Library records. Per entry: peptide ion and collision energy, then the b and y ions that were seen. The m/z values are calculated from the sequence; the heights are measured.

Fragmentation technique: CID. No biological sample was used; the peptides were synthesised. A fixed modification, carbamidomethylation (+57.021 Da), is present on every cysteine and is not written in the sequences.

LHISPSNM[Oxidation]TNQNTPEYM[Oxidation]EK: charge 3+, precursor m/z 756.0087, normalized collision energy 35
251.150 8 b2
276.155 3 y2
364.234 10 b3
406.678 15 y6^2
423.191 11 y3
448.718 7 b8^2
451.266 13 b4
457.202 3 y7^2
499.242 3 b9^2
514.224 2 y8^2
548.319 2 b5
556.264 5 b10^2
578.253 5 y9^2
586.254 14 y4
620.293 23 b11^2
635.351 12 b6
677.314 25 b12^2
685.798 7 y11^2
715.297 6 y5
727.838 100 b13^2
749.394 2 b7
812.349 88 y6
816.337 2 y13^2
840.886 4 b15^2
859.853 3 y14^2
896.429 8 b8
908.380 24 y15^2
913.397 32 y7
922.418 9 b16^2
951.896 10 y16^2
995.935 8 b17^2
997.477 6 b9
1008.438 4 y17^2
1027.440 17 y8
1060.457 7 b18^2
1111.520 7 b10
1155.499 7 y9
1239.579 5 b11
1269.542 3 y10
1353.622 3 b12
1454.669 4 b13

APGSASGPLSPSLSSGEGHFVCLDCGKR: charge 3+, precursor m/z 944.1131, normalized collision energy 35
313.151 4 b4
384.188 5 b5
454.707 2 y7^2
471.220 4 b6
504.242 1 y8^2
520.266 30 y4
528.241 5 b7
635.293 5 y5
646.305 5 y10^2
674.816 13 y11^2
738.378 6 b9
739.337 6 y12^2
748.377 5 y6
767.848 5 y13^2
811.364 9 y14^2
825.410 10 b10
838.897 5 b19^2
854.880 9 y15^2
908.408 17 y7
911.422 6 y16^2
912.432 25 b20^2
922.463 6 b11
954.938 3 y17^2
961.966 2 b21^2
1003.465 90 y18^2
1007.476 13 y8
1009.495 4 b12
1041.981 2 b22^2
1046.981 42 y19^2
1098.523 3 b23^2
1103.523 7 y20^2
1122.579 3 b13
1152.049 90 y21^2
1154.545 15 y9
1156.037 16 b24^2
1180.560 91 y22^2
1209.611 1 b14
1224.076 100 y23^2
1236.052 2 b25^2
1259.594 36 y24^2
1291.603 3 y10
1296.643 2 b15
1303.110 5 y25^2
1328.610 15 b27^2
1331.621 31 y26^2
1348.625 5 y11
1482.707 4 b17
1534.689 2 y13
1539.729 2 b18
1708.753 1 y15

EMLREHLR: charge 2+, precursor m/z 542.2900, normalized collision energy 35
175.119 24 y1
261.090 4 b2
288.203 7 y2
355.706 4 y5^2
398.692 7 b6^2
412.248 8 y6^2
425.262 38 y3
455.234 11 b7^2
477.769 100 y7^2
530.276 13 b4
554.305 16 y4
659.318 25 b5
796.377 17 b6
823.490 3 y6
909.461 43 b7
954.530 1 y7

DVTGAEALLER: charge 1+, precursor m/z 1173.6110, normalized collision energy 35
530.330 2 y4
573.251 2 b6
601.367 26 y5
644.289 5 b7
730.409 1 y6
757.373 6 b8
801.446 3 y7
858.468 5 y8
870.457 2 b9
959.516 4 y9
1058.584 100 y10

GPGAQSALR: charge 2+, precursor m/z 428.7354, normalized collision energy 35
155.081 13 b2
175.119 15 y1
212.103 11 b3
283.140 46 b4
288.203 17 y2
323.188 15 y6^2
351.698 5 y7^2
359.240 18 y3
400.225 48 y8^2
411.199 95 b5
446.272 78 y4
498.231 5 b6
569.268 3 b7
574.331 100 y5
645.368 16 y6
682.352 7 b8
702.389 63 y7

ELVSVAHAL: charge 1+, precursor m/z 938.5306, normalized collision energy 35
340.198 16 y3
411.235 17 y4
510.303 8 y5
528.303 1 b5
597.336 13 y6
599.340 5 b6
696.404 5 y7
736.399 48 b7
807.436 100 b8
809.488 3 y8

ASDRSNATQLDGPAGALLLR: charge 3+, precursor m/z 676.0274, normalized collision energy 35
215.606 3 b4^2
288.203 10 y2
351.662 3 b7^2
357.237 4 y7^2
401.287 18 y3
402.186 10 b8^2
405.763 32 y8^2
430.204 3 b4
434.274 15 y9^2
466.215 17 b9^2
491.788 4 y10^2
514.371 35 y4
517.237 3 b5
522.757 24 b10^2
548.330 11 y11^2
580.271 45 b11^2
585.408 17 y5
608.781 34 b12^2
612.359 10 y12^2
631.279 7 b6
642.430 37 y6
657.308 100 b13^2
662.883 24 y13^2
692.826 10 b14^2
698.401 3 y14^2
702.317 8 b7
713.467 8 y7
721.337 4 b15^2
755.423 4 y15^2
756.856 7 b16^2
803.364 8 b8
810.520 32 y8
813.398 24 b17^2
867.541 44 y9
869.940 27 b18^2
876.989 4 y17^2
926.482 17 b19^2
931.423 14 b9
934.503 3 y18^2
978.019 3 y19^2
982.568 31 y10
1044.507 6 b10
1095.652 8 y11
1159.534 8 b11
1216.555 10 b12
1223.711 3 y12

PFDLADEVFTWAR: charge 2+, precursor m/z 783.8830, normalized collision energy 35
245.128 6 b2
246.156 5 y2
360.155 55 b3
432.235 20 y3
454.735 1 y7^2
473.239 21 b4
512.248 2 y8^2
533.283 47 y4
544.277 24 b5
604.309 2 y10^2
659.304 37 b6
661.822 4 y11^2
680.352 86 y5
735.357 10 y12^2
779.420 4 y6
788.346 3 b7
887.415 29 b8
908.462 49 y7
1023.489 100 y8
1034.483 18 b9
1094.526 87 y9
1135.531 10 b10
1207.611 24 y10
1321.610 4 b11
1322.638 45 y11
1392.647 3 b12
1469.706 4 y12

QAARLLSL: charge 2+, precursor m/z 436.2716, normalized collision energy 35
132.102 2 y1
219.134 11 y2
370.724 3 b7^2
427.241 100 b4
653.409 3 b6
672.440 1 y6
740.441 1 b7

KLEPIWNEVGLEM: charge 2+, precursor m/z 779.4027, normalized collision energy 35
242.186 1 b2
279.101 9 y2
371.229 14 b3
392.185 2 y3
449.206 6 y4
468.282 2 b4
505.769 1 b8^2
548.275 8 y5
555.303 2 b9^2
581.366 16 b5
583.814 3 b10^2
640.356 43 b11^2
677.317 7 y6
704.877 100 b12^2
767.445 25 b6
791.360 7 y7
881.488 8 b7
977.440 19 y8
1010.531 12 b8
1090.524 2 y9
1109.599 33 b9
1166.620 9 b10
1187.577 27 y10
1279.704 41 b11
1316.619 4 y11
1408.747 3 b12

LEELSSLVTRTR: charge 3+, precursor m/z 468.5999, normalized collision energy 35
243.134 25 b2
372.177 6 b3
373.238 1 y6^2
416.754 4 y7^2
460.270 18 y8^2
485.261 2 b4
516.812 24 y9^2
572.293 5 b5
581.333 100 y10^2
645.854 27 y11^2

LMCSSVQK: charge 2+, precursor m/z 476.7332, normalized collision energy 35
147.113 1 y1
245.132 19 b2
275.171 1 y2
354.671 11 y6^2
405.162 10 b3
420.191 11 y7^2
461.272 5 y4
492.194 3 b4
548.304 16 y5
678.295 1 b6
708.334 100 y6
806.354 3 b7
839.375 5 y7

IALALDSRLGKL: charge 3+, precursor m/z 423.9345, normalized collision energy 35
185.128 14 b2
298.213 3 b3
337.221 27 y6^2
369.250 2 b4
394.735 2 y7^2
451.277 13 y8^2
486.795 22 y9^2
543.338 100 y10^2
578.856 26 y11^2
597.361 5 b6